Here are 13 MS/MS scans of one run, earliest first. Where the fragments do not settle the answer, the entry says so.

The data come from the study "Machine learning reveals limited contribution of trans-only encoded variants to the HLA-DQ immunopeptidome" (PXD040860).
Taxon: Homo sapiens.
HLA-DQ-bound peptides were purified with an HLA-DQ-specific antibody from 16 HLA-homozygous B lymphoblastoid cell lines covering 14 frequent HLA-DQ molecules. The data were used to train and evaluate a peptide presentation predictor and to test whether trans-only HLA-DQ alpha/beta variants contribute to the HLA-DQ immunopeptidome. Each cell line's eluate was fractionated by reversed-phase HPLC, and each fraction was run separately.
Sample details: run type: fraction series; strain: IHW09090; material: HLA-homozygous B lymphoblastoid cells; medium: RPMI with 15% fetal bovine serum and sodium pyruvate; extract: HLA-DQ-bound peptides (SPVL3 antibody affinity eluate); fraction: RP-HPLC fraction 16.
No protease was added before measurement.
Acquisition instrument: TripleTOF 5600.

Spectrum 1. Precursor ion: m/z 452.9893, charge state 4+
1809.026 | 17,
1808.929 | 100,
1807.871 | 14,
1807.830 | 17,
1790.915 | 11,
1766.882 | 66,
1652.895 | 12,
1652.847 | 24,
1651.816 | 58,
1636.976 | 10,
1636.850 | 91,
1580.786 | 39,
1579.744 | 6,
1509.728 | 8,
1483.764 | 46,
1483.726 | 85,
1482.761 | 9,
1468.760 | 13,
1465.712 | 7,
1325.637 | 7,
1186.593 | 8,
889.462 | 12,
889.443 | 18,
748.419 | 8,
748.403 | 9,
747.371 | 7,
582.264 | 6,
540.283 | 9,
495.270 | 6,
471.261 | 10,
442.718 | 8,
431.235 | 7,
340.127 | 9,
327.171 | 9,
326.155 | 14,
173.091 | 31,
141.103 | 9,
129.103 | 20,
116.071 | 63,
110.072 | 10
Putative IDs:
1. SDHGGKPPLPAEKPAPGPG, fairly high, 90%
Calculated mass: 1807.9217 Da; Intensity explained: 32%; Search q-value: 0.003; Species: Homo sapiens
Annotated peaks: 1808.929 p, 1636.850 b17, 173.091 y2, 889.462 b9, 110.072 H immonium, 1482.761 b15, 340.127 b3, 327.171 y4, 1186.593 b12, 431.235 y18++++, 582.264 b6

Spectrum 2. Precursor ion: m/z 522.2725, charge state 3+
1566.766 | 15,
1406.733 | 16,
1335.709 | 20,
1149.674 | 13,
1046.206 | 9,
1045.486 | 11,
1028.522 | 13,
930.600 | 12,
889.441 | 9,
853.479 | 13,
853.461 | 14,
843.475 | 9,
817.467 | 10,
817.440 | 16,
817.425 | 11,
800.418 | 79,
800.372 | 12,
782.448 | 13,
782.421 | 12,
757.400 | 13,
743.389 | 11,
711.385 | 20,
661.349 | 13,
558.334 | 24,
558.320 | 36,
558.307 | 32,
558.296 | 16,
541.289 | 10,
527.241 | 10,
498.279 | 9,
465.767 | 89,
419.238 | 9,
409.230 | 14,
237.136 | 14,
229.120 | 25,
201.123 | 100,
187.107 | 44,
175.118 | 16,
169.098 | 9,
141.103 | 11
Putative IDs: unidentified

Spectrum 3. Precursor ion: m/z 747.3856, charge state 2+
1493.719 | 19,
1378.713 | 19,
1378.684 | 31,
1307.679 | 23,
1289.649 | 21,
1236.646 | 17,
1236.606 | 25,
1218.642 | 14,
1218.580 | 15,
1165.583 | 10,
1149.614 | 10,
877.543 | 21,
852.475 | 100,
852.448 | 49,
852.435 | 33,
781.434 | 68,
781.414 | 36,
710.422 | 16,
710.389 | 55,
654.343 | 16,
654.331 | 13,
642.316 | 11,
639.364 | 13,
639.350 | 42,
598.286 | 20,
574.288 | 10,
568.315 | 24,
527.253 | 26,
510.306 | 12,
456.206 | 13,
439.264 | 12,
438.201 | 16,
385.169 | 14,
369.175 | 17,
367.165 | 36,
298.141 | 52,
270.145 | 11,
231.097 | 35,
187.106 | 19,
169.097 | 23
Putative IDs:
1. APKAAEAAAAPAESAAP, high, 99%
Calculated mass: 1492.7522 Da; Intensity explained: 50%; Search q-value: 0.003; Species: Homo sapiens
Annotated peaks: 710.389 b8, 298.141 int PAE, 852.448 b10, 639.350 b7, 781.414 b9, 1378.684 b16, 527.253 y6-H2O, 1236.606 b14, 568.315 b6, 1307.679 b15, 169.097 b2, 1289.649 b15-H2O, 187.106 y2, 369.175 int APAE, 385.169 int PAES, 654.331 b15++, 456.206 y5-H2O, 439.264 b5, 642.316 y7

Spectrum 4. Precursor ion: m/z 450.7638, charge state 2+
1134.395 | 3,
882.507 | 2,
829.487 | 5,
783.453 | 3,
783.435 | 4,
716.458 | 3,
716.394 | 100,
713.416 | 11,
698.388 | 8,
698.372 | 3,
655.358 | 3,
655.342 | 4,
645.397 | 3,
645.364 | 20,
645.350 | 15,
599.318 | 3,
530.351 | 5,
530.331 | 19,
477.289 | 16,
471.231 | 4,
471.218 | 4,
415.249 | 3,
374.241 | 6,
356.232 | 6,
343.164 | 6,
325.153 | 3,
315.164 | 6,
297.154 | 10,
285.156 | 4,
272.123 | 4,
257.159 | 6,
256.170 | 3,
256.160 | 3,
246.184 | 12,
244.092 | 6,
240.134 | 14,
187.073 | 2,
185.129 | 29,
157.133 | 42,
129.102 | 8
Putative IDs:
1. ALADGVQKV, high, 98%
Calculated mass: 899.5076 Da; Intensity explained: 69%; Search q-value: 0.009; Species: Homo sapiens
Annotated peaks: 716.394 y7, 157.133 a2, 185.129 b2, 530.331 y5, 645.350 y6, 246.184 y2, 698.388 y7-H2O, 356.232 y3-H2O, 374.241 y3, 343.164 int ADGV, 244.092 int ADG, 257.159 y5-NH3++, 829.487 y8, 655.342 b7, 783.435 b8, 285.156 int GVQ, 272.123 int DGV, 256.170 b3, 415.249 y8++, 187.073 int AD

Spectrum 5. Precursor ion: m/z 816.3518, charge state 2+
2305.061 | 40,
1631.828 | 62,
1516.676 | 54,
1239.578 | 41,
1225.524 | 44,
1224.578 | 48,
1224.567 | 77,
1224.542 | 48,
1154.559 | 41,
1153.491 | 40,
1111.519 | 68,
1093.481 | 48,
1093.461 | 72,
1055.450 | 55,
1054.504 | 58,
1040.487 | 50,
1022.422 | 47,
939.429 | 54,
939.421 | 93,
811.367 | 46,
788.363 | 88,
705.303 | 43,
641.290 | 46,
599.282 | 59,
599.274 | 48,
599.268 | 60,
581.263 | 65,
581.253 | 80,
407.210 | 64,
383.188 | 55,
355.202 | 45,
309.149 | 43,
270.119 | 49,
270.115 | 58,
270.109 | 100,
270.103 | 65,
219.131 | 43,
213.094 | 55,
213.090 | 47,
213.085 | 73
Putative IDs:
1. DPGISEPDGATAQTSAD, medium, 70%
2. other, very low, 30%
Annotated peaks: 270.109 b3, 939.421 b10, 581.253 b6-H2O, 213.085 b2, 599.268 b6, 383.188 b4, 1516.676 y16, 1093.481 b12-H2O

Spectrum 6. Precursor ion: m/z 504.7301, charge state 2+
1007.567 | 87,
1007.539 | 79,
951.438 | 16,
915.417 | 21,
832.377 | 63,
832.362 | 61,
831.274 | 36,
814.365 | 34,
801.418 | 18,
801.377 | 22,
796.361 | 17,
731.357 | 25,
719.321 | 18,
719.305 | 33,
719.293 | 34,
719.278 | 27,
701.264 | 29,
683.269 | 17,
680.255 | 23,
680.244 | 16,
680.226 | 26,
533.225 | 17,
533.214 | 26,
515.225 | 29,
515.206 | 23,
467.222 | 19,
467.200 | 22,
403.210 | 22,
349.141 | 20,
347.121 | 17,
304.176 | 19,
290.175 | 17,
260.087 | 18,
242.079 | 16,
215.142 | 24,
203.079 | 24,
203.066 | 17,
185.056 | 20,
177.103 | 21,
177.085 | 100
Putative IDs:
1. DSGSSVGEITG, fairly high, 90%
Calculated mass: 1007.4407 Da; Intensity explained: 38%; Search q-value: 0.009; Species: Homo sapiens
Annotated peaks: 177.085 y2, 832.362 b9, 814.365 b9-H2O, 701.264 b8-H2O, 719.278 b8, 731.357 y8-H2O, 515.206 b6-H2O, 915.417 b10-H2O, 185.056 b2-H2O, 260.087 b3, 290.175 y3, 347.121 b4, 203.066 b2, 533.225 b6, 242.079 b3-H2O

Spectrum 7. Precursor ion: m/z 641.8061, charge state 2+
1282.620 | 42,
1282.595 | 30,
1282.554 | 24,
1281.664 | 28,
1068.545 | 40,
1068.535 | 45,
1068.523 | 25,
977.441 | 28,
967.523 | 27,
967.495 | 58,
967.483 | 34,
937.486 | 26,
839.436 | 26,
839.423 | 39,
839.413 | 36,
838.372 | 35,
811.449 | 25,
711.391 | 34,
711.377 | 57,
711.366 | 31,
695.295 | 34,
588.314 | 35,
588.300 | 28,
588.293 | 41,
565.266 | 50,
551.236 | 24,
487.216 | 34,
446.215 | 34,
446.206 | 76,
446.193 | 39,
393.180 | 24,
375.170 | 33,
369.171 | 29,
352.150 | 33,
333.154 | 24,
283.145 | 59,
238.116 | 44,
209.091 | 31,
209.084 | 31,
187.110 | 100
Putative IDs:
1. [-17.0265]-QPPSASGSPGQSVT, medium, 70%
2. other, very low, 30%
Annotated peaks: 446.206 b5-H2O, 695.295 b8, 375.170 b4-H2O, 209.091 b2, 1282.595 p, 588.300 y6, 977.441 b11, 551.236 b6, 393.180 b4

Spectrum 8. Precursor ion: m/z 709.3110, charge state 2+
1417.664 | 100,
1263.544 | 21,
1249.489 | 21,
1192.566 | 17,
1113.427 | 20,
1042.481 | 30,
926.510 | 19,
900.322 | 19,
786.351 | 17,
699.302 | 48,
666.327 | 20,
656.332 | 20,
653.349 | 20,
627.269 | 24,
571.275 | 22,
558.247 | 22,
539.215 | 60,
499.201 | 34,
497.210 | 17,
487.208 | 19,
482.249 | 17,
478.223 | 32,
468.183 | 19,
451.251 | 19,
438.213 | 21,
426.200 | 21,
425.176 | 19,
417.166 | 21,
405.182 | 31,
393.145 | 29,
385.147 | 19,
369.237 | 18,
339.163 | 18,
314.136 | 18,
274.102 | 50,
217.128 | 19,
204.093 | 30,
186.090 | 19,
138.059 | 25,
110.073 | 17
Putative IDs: no reliable match

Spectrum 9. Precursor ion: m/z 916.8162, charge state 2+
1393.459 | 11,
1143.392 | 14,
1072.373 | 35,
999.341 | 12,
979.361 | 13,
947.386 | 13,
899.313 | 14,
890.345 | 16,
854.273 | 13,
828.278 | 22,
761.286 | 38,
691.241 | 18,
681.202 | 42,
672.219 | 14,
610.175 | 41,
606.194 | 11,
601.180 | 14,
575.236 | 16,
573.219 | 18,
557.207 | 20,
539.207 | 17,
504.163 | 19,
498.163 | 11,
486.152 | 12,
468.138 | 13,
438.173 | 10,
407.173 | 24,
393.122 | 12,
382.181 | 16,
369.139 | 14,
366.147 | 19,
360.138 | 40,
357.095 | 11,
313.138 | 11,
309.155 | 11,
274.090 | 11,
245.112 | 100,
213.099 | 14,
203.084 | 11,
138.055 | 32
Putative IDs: no reliable match

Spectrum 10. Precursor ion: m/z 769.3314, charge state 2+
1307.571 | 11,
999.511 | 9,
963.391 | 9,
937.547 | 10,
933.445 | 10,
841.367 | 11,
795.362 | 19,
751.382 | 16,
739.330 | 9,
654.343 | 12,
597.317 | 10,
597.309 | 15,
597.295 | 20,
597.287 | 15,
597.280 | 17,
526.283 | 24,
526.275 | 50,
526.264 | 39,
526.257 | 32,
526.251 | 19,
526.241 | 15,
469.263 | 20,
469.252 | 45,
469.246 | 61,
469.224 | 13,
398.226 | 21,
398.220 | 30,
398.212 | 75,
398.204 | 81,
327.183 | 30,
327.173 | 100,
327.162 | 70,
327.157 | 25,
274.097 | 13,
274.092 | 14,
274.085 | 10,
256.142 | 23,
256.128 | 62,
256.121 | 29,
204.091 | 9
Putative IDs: unassigned

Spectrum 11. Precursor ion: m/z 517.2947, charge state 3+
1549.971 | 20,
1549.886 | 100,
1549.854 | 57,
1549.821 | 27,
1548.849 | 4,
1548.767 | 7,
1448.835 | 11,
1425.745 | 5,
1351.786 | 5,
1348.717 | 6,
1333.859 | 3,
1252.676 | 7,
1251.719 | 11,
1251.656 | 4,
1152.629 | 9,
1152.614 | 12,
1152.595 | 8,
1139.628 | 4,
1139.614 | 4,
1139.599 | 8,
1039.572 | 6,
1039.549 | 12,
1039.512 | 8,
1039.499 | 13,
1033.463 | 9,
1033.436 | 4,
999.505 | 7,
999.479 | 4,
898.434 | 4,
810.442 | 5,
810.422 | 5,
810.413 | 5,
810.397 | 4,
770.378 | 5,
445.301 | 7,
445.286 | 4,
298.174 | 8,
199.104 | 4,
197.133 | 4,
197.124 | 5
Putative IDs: unassigned

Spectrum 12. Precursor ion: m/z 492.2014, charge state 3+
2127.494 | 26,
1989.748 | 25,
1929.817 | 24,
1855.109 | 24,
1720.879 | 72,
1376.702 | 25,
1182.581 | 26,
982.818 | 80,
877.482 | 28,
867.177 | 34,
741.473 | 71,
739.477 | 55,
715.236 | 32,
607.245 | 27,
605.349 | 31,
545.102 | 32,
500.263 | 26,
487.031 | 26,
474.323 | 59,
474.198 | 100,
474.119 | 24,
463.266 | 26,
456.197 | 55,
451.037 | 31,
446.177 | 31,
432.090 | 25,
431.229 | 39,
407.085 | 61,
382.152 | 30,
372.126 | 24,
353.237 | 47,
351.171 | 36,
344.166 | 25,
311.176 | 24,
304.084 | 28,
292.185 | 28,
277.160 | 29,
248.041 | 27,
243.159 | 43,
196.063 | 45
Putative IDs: unidentified

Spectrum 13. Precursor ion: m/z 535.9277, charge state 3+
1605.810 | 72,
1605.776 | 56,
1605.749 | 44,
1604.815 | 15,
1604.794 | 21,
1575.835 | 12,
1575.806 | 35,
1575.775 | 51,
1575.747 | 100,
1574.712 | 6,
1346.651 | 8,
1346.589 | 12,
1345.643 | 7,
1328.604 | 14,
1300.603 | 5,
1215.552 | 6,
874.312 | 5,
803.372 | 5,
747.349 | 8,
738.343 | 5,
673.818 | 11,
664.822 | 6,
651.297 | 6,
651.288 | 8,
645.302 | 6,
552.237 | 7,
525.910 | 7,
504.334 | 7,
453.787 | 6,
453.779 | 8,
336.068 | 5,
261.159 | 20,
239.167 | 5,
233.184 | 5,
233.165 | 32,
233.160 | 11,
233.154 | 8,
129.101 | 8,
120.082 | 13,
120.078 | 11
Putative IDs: no peptide assigned